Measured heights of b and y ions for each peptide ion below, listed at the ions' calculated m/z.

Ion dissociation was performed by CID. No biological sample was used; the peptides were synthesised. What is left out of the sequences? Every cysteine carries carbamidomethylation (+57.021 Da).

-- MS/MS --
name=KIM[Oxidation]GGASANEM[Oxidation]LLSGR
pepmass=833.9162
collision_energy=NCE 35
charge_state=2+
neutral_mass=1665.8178
# MZ|intensity|assignment
769.869|10000|y15 2+
1278.611|1671|y13
1093.531|1490|y10
1006.499|847|y9
935.461|770|y8
319.172|663|y3
692.376|600|y6
1425.646|567|y14
975.456|536|b10
432.257|496|y4
1221.589|435|y12
1164.568|394|y11
713.327|391|y14 2+
545.341|386|y5
574.302|341|b6
1348.660|316|b13
821.419|310|y7
389.222|255|b3
1538.730|252|y15
661.334|245|b7
718.350|214|b14 2+
732.371|201|b8
1235.576|197|b12
446.243|107|b4
611.298|102|y12 2+
1122.492|94|b11
503.265|90|b5
1492.713|66|b15
618.292|65|b12 2+
547.269|60|y10 2+
232.140|56|y2
1435.692|45|b14
846.414|37|b9
639.809|36|y13 2+
488.232|31|b10 2+
242.186|26|b2
582.788|16|y11 2+
468.234|8|y8 2+

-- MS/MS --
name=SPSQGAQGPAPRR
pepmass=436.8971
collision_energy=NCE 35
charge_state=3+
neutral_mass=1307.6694
# MZ|intensity|assignment
562.800|10000|y11 2+
455.254|8003|y9 2+
519.284|1702|y10 2+
185.092|1173|b2
426.744|923|y8 2+
327.196|538|y6 2+
400.183|465|b4
391.225|438|y7 2+
611.326|425|y12 2+
567.786|234|b12 2+
272.124|179|b3
457.204|103|b5
298.685|97|y5 2+
428.273|81|y3
596.363|71|y5
175.119|51|y1
528.241|50|b6
713.321|47|b8
656.300|32|b7
250.159|9|y4 2+
331.220|9|y2
653.384|9|y6
499.310|9|y4
214.640|8|y3 2+
881.411|5|b10
909.501|1|y9

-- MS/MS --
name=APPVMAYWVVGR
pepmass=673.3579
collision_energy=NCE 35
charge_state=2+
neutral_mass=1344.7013
# MZ|intensity|assignment
1177.619|10000|y10
616.357|8418|y5
637.839|7173|y11 2+
589.313|5625|y10 2+
850.457|3704|y7
981.497|3257|y8
779.420|2844|y6
567.296|2416|b6
496.259|2048|b5
730.359|1970|b7
1114.575|1880|b10
430.277|1831|y4
916.439|1598|b8
331.209|1407|y3
1015.507|1381|b9
365.218|1180|b4
232.140|1158|y2
1080.566|1016|y9
1171.597|453|b11
266.150|263|b3
540.787|211|y9 2+
491.252|188|y8 2+
390.214|38|y6 2+

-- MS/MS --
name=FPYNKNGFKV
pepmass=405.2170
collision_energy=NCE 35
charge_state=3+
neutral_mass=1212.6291
# MZ|intensity|assignment
533.788|10000|y9 2+
485.261|9419|y8 2+
522.235|2671|b4
346.708|1442|y6 2+
382.690|1423|b6 2+
548.782|1283|b9 2+
245.128|1109|b2
450.271|939|y4
650.330|784|b5
325.668|771|b5 2+
564.314|546|y5
393.250|498|y3
246.181|351|y2
692.409|299|y6
282.661|257|y5 2+
806.452|151|y7
197.128|91|y3 2+
118.086|84|y1
411.201|74|b7 2+
821.394|72|b7
968.462|71|b8
969.515|50|y8
408.192|11|b3

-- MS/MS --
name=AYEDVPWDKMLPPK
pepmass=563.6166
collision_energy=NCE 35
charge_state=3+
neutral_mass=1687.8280
# MZ|intensity|assignment
727.871|10000|y12 2+
663.350|2428|y11 2+
556.302|1098|y9 2+
235.108|827|b2
605.836|779|y10 2+
809.403|369|y13 2+
341.218|263|y3
578.246|181|b5
723.342|174|b12 2+
479.177|169|b4
364.150|162|b3
674.816|124|b11 2+
552.753|124|b9 2+
713.438|116|y6
507.776|87|y8 2+
454.302|75|y4
244.166|62|y2
357.223|60|y6 2+
585.343|59|y5
618.274|56|b10 2+
293.175|47|y5 2+
1111.597|32|y9
1235.540|27|b10
828.465|26|y7
976.405|25|b8
1104.500|13|b9
171.113|11|y3 2+
1014.544|8|y8
861.378|8|b7
1325.692|3|y11
1348.624|1|b11

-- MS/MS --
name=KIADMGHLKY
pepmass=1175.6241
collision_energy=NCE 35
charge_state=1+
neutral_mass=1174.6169
# MZ|intensity|assignment
866.455|10000|b8
994.550|8691|b9
748.381|3132|y6
753.371|2803|b7
934.445|891|y8
863.408|720|y7
1047.529|628|y9
617.341|534|y5
560.319|320|y4
616.312|220|b6
423.260|100|y3
428.250|93|b4
559.291|77|b5

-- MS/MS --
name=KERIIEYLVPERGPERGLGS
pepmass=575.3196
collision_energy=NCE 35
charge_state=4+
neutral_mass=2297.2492
# MZ|intensity|assignment
724.059|10000|y19 3+
627.333|6719|y12 2+
560.986|4854|b14 3+
683.875|4172|y13 2+
523.306|3896|b8 2+
765.407|2983|y14 2+
681.044|2192|y18 3+
509.628|1986|b12 3+
464.752|1637|y9 2+
385.232|1525|b6 2+
385.535|1525|y11 3+
466.764|1385|b7 2+
829.928|1243|y15 2+
640.414|953|b5
457.594|952|b11 3+
510.607|870|y14 3+
528.635|820|b13 3+
772.395|796|y8
527.330|756|b4
656.034|704|b16 3+
489.278|682|y5
769.457|652|b6
715.373|637|y7
456.253|596|y13 3+
618.321|589|y6
529.273|580|y10 2+
1045.604|446|b8
604.000|432|b15 3+
577.799|416|y11 2+
418.558|403|y12 3+
712.736|394|b18 3+
258.145|382|b2
932.520|381|b7
414.246|365|b3
792.449|356|b13 2+
276.155|339|y3
333.177|246|y4
382.229|213|b9 3+
311.512|211|b7 3+
886.471|206|y16 2+
928.496|185|y9
591.316|183|y16 3+
349.206|174|b8 3+
353.184|148|y10 3+
320.711|144|b5 2+
905.497|143|b15 2+
358.190|119|y7 2+
245.143|113|y5 2+
310.170|109|y9 3+
257.157|103|b6 3+
1144.672|98|b9
983.547|98|b16 2+
214.143|62|b5 3+
264.169|61|b4 2+
163.071|21|y2
1068.600|16|b18 2+
1057.538|11|y10
176.448|11|b4 3+
1097.111|9|b19 2+
1085.584|8|y19 2+

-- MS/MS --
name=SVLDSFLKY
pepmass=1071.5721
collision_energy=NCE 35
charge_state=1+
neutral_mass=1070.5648
# MZ|intensity|assignment
762.403|10000|b7
657.361|9360|y5
890.498|7808|b8
649.319|7368|b6
885.472|4548|y7
772.388|2993|y6
570.329|2593|y4
415.219|2214|b4
423.260|2122|y3
502.251|919|b5
310.176|872|y2
984.540|110|y8
300.192|63|b3

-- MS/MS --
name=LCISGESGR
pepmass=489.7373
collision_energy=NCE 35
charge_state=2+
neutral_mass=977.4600
# MZ|intensity|assignment
705.353|10000|y7
592.269|6260|y6
274.122|4971|b2
387.206|2170|b3
505.237|1848|y5
433.195|1494|y8 2+
474.238|865|b4
319.172|600|y3
448.215|349|y4
865.383|300|y8
660.302|291|b6
232.140|130|y2
531.260|120|b5
747.334|65|b7
353.180|32|y7 2+
175.119|28|y1
804.356|16|b8
253.122|2|y5 2+

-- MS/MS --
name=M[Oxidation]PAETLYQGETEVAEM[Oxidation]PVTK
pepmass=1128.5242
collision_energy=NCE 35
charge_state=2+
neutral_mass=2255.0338
# MZ|intensity|assignment
1306.620|10000|y12
1597.741|6392|y14
791.397|6353|y7
890.465|4978|y8
1434.678|3738|y13
444.282|3413|y4
1812.767|3354|b16
1465.651|3096|b13
950.429|2715|b8
591.317|2426|y5
720.360|1998|y6
1811.873|1991|y16
1665.731|1782|b15
1019.508|1774|y9
822.370|1560|b7
659.307|1431|b6
1710.825|1300|y15
1366.583|1212|b12
1120.555|1160|y10
1249.598|1059|y11
1536.689|991|b14
1237.541|811|b11
970.961|690|y17 2+
445.175|684|b4
1940.916|656|y17
1007.450|487|b9
546.223|452|b5
1136.493|440|b10
906.440|398|y16 2+
799.374|348|y14 2+
1006.480|326|y18 2+
625.303|223|y11 2+
1909.819|159|b17
855.916|136|y15 2+
717.843|101|y13 2+
653.813|42|y12 2+

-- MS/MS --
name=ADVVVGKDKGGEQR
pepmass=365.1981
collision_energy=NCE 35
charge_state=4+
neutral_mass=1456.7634
# MZ|intensity|assignment
537.289|10000|y10 2+
187.071|7339|b2
487.754|7144|y9 2+
586.823|3311|y11 2+
303.178|942|y2
286.140|700|b3
395.196|685|y7 2+
546.263|620|y5
385.872|475|b12 3+
485.272|359|b10 2+
337.683|343|y6 2+
273.635|340|y5 2+
489.242|276|y4
306.498|230|y8 3+
432.220|194|y3
358.528|180|y10 3+
428.558|137|b13 3+
674.358|106|y6
175.119|104|y1
216.614|104|y3 2+
335.200|94|b7 2+
484.277|79|b5
789.385|54|y7
245.124|47|y4 2+
642.333|35|b13 2+
225.458|24|y6 3+
541.298|23|b6
152.092|22|y2 2+
636.357|14|y12 2+
974.501|1|y9

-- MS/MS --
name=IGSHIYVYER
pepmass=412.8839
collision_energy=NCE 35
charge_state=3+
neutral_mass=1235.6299
# MZ|intensity|assignment
467.225|10000|y3
467.245|10000|b8 2+
566.293|5352|y4
533.769|3796|y8 2+
395.204|3169|b4
729.357|2769|y5
304.162|1744|y2
671.351|1583|b6
336.179|1460|b6 2+
234.116|1445|y3 2+
490.253|1420|y7 2+
385.713|1140|b7 2+
171.113|1127|b2
508.288|1042|b5
365.182|1028|y5 2+
770.420|915|b7
283.650|800|y4 2+
175.119|575|y1
254.648|500|b5 2+
842.441|479|y6
421.724|476|y6 2+
198.106|93|b4 2+
933.483|39|b8
258.145|37|b3
152.584|22|y2 2+
979.500|4|y7

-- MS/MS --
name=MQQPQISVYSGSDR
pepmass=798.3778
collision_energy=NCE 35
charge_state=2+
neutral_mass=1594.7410
# MZ|intensity|assignment
1208.591|10000|y11
870.395|4314|y8
684.295|2712|y6
388.165|2084|b3
726.360|2009|b6
668.828|1730|y12 2+
1336.649|1399|y12
521.231|1199|y5
783.363|897|y7
912.461|870|b8
260.106|858|b2
983.479|723|y9
434.199|479|y4
1075.524|460|b9
604.799|422|y11 2+
1111.538|273|y10
1162.556|249|b10
732.857|239|y13 2+
613.276|239|b5
813.392|209|b7
556.273|147|y10 2+
1421.637|110|b13
377.178|88|y3
1219.578|68|b11
290.146|64|y2
1306.610|56|b12
485.218|48|b4
1464.708|16|y13
492.243|12|y9 2+
392.185|8|y7 2+